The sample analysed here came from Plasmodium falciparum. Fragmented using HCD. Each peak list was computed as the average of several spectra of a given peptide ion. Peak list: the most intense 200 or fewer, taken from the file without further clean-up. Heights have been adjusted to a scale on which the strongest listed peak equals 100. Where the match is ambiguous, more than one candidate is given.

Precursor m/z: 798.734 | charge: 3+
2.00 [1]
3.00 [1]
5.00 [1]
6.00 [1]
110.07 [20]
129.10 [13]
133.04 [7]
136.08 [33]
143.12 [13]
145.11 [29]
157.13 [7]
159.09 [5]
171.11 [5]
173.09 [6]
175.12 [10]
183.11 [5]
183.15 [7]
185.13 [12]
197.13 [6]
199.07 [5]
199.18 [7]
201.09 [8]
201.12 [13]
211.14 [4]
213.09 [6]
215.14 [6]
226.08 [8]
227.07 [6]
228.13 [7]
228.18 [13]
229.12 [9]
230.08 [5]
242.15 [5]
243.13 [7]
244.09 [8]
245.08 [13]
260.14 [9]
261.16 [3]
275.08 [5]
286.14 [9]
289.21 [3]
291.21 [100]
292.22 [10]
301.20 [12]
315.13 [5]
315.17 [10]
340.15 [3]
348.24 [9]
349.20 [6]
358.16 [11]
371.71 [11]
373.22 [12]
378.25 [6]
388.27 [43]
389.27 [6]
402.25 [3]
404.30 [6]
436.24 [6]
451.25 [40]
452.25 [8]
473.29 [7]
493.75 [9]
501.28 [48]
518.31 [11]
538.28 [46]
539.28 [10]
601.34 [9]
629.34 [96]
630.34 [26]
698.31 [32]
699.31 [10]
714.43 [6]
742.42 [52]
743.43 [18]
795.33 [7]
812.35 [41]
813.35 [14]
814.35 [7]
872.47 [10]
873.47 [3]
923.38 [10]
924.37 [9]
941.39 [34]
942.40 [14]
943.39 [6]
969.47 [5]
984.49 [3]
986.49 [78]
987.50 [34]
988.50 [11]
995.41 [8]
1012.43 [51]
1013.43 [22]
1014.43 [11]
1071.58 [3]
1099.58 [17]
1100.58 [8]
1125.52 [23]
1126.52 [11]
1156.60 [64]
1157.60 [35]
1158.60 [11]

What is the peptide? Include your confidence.
[iTRAQ4plex]-DLQQIEDLGIIAENC[Carbamidomethyl]SC[Carbamidomethyl]K[iTRAQ4plex] (firm)

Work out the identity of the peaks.
y1 at 291.21, y2 at 451.25, y3 at 538.28, y4 at 698.31, y5 at 812.35, y6 at 941.39, y7 at 1012.43, y8 at 1125.52, b1 at 260.14, b2 at 373.22, b3 at 501.28, b4 at 629.34, b5 at 742.42, b7 at 986.49, b8 at 1099.58, b9 at 1156.60, y5-NH3 at 795.33, y6-H2O at 923.38, y6-NH3 at 924.37, y7-NH3 at 995.41, b7-NH3 at 969.47, a3 at 473.29, a4 at 601.34, a5 at 714.43, a8 at 1071.58, internal LG-CO at 143.12, internal IA-CO at 157.13, internal LG at 171.11, internal AE-CO at 173.09, internal IA at 185.13, internal AE at 201.09, internal DL-CO at 201.12, internal IE-CO at 215.14, internal EN-H2O at 226.08, internal ED-H2O at 227.07, internal DL at 229.12, internal LQ at 242.15, internal IE at 243.13, internal EN at 244.09, internal ED at 245.08, internal NC[Carbamidomethyl] at 275.08, internal DLG at 286.14, internal AEN at 315.13, internal IED-H2O at 340.15, internal IED at 358.16, imm C(cam) at 133.04, intact tag at 145.11, y1 M+1 at 292.22, y2 M+1 at 452.25, y3 M+1 at 539.28, b4 M+1 at 630.34, y4 M+1 at 699.31, b5 M+1 at 743.43, y5 M+1 at 813.35, y5 M+2 at 814.35, y6 M+1 at 942.40, y6 M+2 at 943.39, b7 M+1 at 987.50, b7 M+2 at 988.50, y7 M+1 at 1013.43, y7 M+2 at 1014.43, b8 M+1 at 1100.58, y8 M+1 at 1126.52, b9 M+1 at 1157.60, b9 M+2 at 1158.60